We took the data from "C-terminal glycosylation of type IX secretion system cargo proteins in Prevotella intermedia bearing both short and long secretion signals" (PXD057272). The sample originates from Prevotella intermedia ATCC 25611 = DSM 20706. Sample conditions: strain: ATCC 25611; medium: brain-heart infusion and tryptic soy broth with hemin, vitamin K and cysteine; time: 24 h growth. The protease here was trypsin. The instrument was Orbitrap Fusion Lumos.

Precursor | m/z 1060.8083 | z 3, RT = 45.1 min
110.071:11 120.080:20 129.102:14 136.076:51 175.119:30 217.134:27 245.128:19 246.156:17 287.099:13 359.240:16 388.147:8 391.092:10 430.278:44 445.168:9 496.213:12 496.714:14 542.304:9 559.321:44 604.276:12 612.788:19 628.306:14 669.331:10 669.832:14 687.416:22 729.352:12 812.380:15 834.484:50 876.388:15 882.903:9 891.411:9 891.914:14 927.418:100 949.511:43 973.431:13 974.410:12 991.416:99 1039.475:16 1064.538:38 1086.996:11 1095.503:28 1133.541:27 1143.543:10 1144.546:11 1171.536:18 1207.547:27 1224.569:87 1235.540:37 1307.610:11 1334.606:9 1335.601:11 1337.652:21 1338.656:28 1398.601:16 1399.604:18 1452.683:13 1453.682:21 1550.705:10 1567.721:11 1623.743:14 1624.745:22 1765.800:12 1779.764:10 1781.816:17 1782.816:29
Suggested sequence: IDRNETM(ox)DPFYGTGNDIC(cam)DDFKEALAR picked at isotope +1
Confidence: uncertain, 60%
Alternatives: IDRNETM(ox)DPFYGTGDDIC(cam)DDFKEALAR - outside chance, 30%
Neutral mass: 3179.403 Da (M+1 peak)
Marked peaks (best match): 120.080 = F immonium; 136.076 = Y immonium; 175.119 = y_1; 217.134 = internal PF-28; 245.128 = internal PF; 246.156 = y_2; 287.099 = internal GND; 359.240 = y_3; 388.147 = internal TGND; 391.092 = internal C(cam)DD; 430.278 = y_4; 496.213 = b_8^2+; 496.714 = b_8^2+ M+1; 559.321 = y_5; 604.276 = y_10-17^2+; 612.788 = y_10^2+; 628.306 = b_5; 669.331 = y_11^2+; 669.832 = y_11^2+ M+1; 687.416 = y_6; 729.352 = b_6; 812.380 = y_14^2+; 834.484 = y_7; 876.388 = b_7; 882.903 = y_16-17^2+; 891.411 = y_16^2+; 891.914 = y_16^2+ M+1; 927.418 = b_8-64; 949.511 = y_8; 991.416 = b_8; 1064.538 = y_9; 1171.536 = b_10-64; 1207.547 = y_10-17; 1224.569 = y_10; 1235.540 = b_10; 1334.606 = b_11-64; 1335.601 = b_11-64 M+1; 1337.652 = y_11; 1338.656 = y_11 M+1; 1398.601 = b_11; 1399.604 = b_11 M+1; 1452.683 = y_12; 1453.682 = y_12 M+1; 1623.743 = y_14; 1624.745 = y_14 M+1; 1781.816 = y_16; 1782.816 = y_16 M+1